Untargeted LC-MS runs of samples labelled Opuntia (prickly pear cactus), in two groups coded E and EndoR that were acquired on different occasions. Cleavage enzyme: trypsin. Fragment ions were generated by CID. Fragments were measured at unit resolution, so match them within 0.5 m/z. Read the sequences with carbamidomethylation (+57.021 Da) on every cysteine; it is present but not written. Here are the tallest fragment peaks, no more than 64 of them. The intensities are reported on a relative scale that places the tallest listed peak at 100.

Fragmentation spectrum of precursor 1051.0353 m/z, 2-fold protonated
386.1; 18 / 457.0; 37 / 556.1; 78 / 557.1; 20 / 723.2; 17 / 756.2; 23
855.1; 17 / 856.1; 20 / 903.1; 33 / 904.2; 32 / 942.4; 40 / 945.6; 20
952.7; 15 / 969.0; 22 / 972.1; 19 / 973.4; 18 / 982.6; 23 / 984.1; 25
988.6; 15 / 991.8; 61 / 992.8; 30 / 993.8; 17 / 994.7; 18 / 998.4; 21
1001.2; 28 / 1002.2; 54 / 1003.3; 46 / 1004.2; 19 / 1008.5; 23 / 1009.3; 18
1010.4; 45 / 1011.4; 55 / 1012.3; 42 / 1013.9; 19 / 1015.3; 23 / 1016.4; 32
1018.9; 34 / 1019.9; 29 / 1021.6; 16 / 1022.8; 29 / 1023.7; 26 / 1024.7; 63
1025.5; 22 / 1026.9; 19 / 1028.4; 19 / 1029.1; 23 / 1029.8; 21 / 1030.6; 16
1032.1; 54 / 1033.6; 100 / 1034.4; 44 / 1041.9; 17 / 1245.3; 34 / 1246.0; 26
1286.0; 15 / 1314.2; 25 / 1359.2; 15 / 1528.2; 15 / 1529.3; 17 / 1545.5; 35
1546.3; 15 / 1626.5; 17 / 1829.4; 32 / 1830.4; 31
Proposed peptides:
1. AGELTAAELDNLM(+15.99)TVVANPR: 0.99
Modified residues: oxidation on M13; Mass error: +1.9 ppm
Assignments: 386.1 is y3, 457.0 is y4, 556.1 is y5, 557.1 is y5 isotope, 756.2 is y7, 856.1 is b9, 903.1 is y8, 998.4 is y9-H2O, 1015.3 is y19++, 1016.4 is y9, 1041.9 is parent-H2O++, 1245.3 is y11, 1545.5 is b15, 1546.3 is b15 isotope, 1626.5 is b16-H2O